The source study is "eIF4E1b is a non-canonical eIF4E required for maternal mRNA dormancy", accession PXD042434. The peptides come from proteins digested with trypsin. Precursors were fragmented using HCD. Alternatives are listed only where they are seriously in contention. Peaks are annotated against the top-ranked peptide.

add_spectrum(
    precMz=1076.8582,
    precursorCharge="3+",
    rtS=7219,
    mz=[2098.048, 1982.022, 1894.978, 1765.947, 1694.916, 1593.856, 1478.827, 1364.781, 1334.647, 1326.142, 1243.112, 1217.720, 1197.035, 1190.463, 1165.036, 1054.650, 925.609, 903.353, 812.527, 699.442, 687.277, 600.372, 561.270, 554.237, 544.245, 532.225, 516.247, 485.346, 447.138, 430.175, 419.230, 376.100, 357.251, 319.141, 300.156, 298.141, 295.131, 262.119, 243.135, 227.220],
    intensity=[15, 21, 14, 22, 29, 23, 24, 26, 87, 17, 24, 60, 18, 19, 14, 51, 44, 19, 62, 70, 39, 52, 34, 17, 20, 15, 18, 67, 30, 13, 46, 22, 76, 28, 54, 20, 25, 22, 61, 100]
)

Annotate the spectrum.
357.251 (y3 +PLK); 485.346 (y4 +K); 600.372 (y5 +D); 699.442 (y6 +V); 812.527 (y7 +L); 925.609 (y8 +L); 1054.650 (y9 +E); 1217.720 (y10 +Y); 1364.781 (y11 +F); 1478.827 (y12 +N); 1593.856 (y13 +D); 1694.916 (y14 +T); 1765.947 (y15 +A); 1894.978 (y16 +E); 1982.022 (y17 +S); 1334.647 (y24 2+); 243.135 (b2 +LE); 300.156 (b3 +G); 561.270 (b5 +FN); 1326.142 (y24-NH3 2+); 544.245 (b5-NH3); 262.119 (int. FN); 319.141 (int. GFN)

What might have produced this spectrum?
LEGFNPSGGSWDSEATDNFYELLVDKPLK
Estimated confidence: very high

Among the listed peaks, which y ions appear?
y3, y4, y5, y6, y7, y8, y9, y10, y11, y12, y13, y14, y15, y16, y17 and y24.